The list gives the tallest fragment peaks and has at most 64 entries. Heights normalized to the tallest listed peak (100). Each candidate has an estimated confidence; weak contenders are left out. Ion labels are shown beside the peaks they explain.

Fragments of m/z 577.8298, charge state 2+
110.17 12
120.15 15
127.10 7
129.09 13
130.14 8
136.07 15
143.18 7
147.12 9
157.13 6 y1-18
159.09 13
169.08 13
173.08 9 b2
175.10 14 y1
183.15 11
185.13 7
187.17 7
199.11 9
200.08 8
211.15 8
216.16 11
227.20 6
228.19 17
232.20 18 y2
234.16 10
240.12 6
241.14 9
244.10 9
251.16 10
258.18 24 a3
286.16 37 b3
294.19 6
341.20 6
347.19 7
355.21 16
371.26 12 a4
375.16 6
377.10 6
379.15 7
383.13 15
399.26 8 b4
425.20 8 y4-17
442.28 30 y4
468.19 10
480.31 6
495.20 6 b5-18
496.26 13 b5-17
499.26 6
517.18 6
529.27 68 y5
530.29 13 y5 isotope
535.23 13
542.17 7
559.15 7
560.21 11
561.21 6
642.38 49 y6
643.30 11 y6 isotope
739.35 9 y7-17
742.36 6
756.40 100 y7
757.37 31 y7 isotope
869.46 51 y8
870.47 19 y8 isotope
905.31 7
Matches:
1. N(deam)GIINISPIGR	confident
Molecular formula: C50H87N15O16
Monoisotopic mass: 1153.6455 Da
Mass error: -0.4 ppm
Backbone bonds with an ion: 8 of 10

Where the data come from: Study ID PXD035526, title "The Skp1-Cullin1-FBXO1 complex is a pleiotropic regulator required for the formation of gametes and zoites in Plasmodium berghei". The origin of the sample is Plasmodium berghei anka. Sample details: strain: ANKA; extract: anti-HA co-immunoprecipitation. Fragment masses are of low resolution, good to about 0.5 m/z.